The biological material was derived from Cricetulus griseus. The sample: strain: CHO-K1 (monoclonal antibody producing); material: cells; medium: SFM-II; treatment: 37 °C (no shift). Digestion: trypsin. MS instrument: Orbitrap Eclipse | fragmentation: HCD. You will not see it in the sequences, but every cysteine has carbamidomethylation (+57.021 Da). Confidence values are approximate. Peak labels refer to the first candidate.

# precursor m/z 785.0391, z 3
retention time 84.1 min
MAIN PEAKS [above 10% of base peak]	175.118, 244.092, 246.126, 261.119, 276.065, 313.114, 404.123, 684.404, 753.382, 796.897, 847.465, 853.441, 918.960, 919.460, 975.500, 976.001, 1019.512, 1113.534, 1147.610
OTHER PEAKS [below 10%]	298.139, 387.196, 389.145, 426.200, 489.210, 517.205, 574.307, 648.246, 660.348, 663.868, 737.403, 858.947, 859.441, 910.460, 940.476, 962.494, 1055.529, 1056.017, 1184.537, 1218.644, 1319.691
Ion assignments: y1 at 175.118 | y6 at 684.404 | y7 at 847.465 | y8 at 962.494 | y9 at 1019.512 | y10 at 1147.610 | y10(2+) at 574.307 | y11 at 1218.644 | y12 at 1319.691 | y12(2+) at 660.348 | y14(2+) at 753.382 | y15(2+) at 796.897 | y16(2+) at 853.441 | y17(2+) at 918.960 | y18(2+) at 975.500 | b3 at 244.092 | b4 at 404.123 | b5 at 517.205 | b6 at 648.246 | a5 at 489.210 | internal DC at 276.065 | internal DCI at 389.145 | y17(2+) M+1 at 919.460 | y18(2+) M+1 at 976.001
Shortlist: {"GADCIMLSGETAKGDYPLEAVR": "99%"}
Mods: only the fixed ones
Calculated monoisotopic mass: 2352.1090 Da
Explained intensity: 79%
Peptide ends: one end was not made by the enzyme